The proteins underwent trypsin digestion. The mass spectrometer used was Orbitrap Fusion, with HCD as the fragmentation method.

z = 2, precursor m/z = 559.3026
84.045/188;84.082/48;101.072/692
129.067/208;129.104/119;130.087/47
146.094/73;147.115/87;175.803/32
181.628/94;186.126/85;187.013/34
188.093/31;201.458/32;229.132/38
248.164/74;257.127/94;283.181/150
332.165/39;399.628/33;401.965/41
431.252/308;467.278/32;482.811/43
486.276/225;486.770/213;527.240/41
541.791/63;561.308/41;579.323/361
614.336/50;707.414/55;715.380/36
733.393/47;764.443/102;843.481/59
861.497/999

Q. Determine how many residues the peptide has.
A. Residue count: 11.

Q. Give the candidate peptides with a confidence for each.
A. GAQPGKPSFTK
Confidence in the match: 99%

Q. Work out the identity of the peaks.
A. imm. Q-NH3 at 84.045; imm. K-NH3 at 84.082; a2 at 101.072; b2 at 129.067; y1-H2O at 129.104; y1-NH3 at 130.087; y1 at 147.115; GK internal at 186.126; a3 at 229.132; y2 at 248.164; b3 at 257.127; PGK internal at 283.181; PSF internal at 332.165; y8 2+ at 431.252; y9-H2O 2+ at 486.276; y9-NH3 2+ at 486.770; y5-H2O at 561.308; y5 at 579.323; PGKPSF internal at 614.336; y6 at 707.414; y7 at 764.443; y8-H2O at 843.481; y8 at 861.497

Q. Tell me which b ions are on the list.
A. b2 and b3.